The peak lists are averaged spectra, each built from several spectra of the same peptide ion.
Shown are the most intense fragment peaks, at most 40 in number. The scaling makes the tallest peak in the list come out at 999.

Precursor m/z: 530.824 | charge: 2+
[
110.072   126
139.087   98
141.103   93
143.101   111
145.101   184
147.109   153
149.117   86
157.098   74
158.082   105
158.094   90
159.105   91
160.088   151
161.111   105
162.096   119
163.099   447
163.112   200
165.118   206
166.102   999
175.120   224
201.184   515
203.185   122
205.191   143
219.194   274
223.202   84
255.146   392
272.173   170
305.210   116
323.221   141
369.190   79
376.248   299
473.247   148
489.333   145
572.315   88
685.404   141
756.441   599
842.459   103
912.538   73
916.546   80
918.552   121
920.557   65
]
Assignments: 158.094: y1-17, 175.120: y1, 255.146: y2-17, 272.173: y2, 305.210: whole tag, 369.190: y3-17, 376.248: b1, 473.247: y4, 489.333: b2, 572.315: y5, 685.404: y6
Match: (itraq8)-ALVSNPR (confidence 99%)
Modifications: an iTRAQ 8-plex tag on the N-terminus; Elemental formula: C39[13C]7H81N14[15N]O13; Theoretical neutral mass: 1059.6343 Da; Matched intensity: 25%; Protein match: ATP-binding protein Uup (uup, P43672); Location: 170-176; Organism: Escherichia coli

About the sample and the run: Source species: Escherichia coli. Ions fragmented via HCD.